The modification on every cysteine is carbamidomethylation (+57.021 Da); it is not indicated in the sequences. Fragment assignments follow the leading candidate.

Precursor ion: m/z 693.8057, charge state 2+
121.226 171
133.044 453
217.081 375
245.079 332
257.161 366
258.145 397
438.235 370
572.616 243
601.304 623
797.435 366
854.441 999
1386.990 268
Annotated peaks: 133.044 imm C(cam); 217.081 a2; 245.079 b2; 257.161 y2-H2O; 258.145 y2-NH3; 438.235 y3; 601.304 y4; 854.441 y7
Best match: DECQGPVYYQK
How sure: 0.90
Also possible: none
PTMs: only the fixed ones | Monoisotopic mass: 1385.5922 Da | Precursor mass error: +3.4 ppm | Matched intensity: 79% | Cleavages seen: 4 of 10 | Observed mass: 1385.597 Da

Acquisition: Sample conditions: organism: Paraescarpia echinospica with endosymbiont; material: trophosome; setting: deep-sea cold seep. Enzyme used for proteolysis: trypsin. Analysis was carried out on LTQ Orbitrap.